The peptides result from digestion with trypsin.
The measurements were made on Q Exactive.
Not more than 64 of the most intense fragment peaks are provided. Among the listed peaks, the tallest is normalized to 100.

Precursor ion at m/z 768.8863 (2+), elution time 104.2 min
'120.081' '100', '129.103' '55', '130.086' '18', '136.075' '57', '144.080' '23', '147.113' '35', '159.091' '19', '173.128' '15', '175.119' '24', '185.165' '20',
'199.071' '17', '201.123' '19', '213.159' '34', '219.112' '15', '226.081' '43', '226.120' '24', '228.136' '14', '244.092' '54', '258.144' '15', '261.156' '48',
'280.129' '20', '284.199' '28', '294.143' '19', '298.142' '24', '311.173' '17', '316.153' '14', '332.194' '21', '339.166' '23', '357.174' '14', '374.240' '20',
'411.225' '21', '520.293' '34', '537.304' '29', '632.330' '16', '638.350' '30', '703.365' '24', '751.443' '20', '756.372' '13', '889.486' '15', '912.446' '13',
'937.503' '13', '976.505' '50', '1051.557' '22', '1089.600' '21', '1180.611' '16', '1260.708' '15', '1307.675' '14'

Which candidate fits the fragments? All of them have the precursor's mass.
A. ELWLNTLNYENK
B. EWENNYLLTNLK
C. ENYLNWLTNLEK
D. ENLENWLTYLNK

D, i.e. ENLENWLTYLNK. Number of matched b and y ions: 2 for A, 2 for B, 2 for C and 11 for D.

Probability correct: 99%
Peak annotations: 147.11 (y1+), 261.16 (y2+), 374.24 (y3+), 537.30 (y4+), 638.35 (y5+), 751.44 (y6+), 937.50 (y7+), 1051.56 (y8+), 1180.61 (y9+), 244.09 (b2+), 357.17 (b3+), 129.10 (y1-H2O+), 130.09 (y1-NH3+), 226.08 (b2-H2O+), 339.17 (b3-H2O+), 136.08 (imm Y), 159.09 (imm W)